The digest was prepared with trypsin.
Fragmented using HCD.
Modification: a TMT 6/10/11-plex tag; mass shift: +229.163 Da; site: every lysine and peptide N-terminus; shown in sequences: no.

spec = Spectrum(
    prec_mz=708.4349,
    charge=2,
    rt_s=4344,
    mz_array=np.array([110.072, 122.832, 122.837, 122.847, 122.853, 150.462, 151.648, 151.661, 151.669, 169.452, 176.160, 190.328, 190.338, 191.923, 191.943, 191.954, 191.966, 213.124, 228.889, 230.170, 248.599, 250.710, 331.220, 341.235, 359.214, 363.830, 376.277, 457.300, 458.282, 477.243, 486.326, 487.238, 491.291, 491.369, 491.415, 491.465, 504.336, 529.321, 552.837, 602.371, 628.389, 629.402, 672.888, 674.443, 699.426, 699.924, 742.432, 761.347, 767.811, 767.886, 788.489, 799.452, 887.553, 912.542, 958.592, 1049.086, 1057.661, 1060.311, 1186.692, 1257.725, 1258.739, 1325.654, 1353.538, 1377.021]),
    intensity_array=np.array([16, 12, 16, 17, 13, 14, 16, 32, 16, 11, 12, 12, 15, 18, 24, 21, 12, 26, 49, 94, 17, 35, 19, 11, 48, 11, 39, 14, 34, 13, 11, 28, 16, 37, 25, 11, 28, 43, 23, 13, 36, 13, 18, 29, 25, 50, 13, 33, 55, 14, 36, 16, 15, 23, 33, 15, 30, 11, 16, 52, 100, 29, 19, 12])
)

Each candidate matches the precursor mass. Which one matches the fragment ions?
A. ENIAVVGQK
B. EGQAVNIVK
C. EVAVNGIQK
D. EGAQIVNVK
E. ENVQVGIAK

C (EVAVNGIQK). Matches among the b and y ions: 5 for A, 3 for B, 14 for C, 3 for D and 4 for E.

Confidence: 0.99
Fragment ions:
m/z 230.17: tag ion
m/z 331.22: a1+
m/z 359.21: b1+
m/z 376.28: y1+
m/z 458.28: b2+
m/z 486.33: y2-H2O+
m/z 504.34: y2+
m/z 529.32: b3+
m/z 628.39: b4+
m/z 674.44: y4+
m/z 699.43: prec-H2O++
m/z 699.92: prec-NH3++
m/z 742.43: b5+
m/z 788.49: y5+
m/z 799.45: b6+
m/z 887.55: y6+
m/z 912.54: b7+
m/z 958.59: y7+
m/z 1057.66: y8+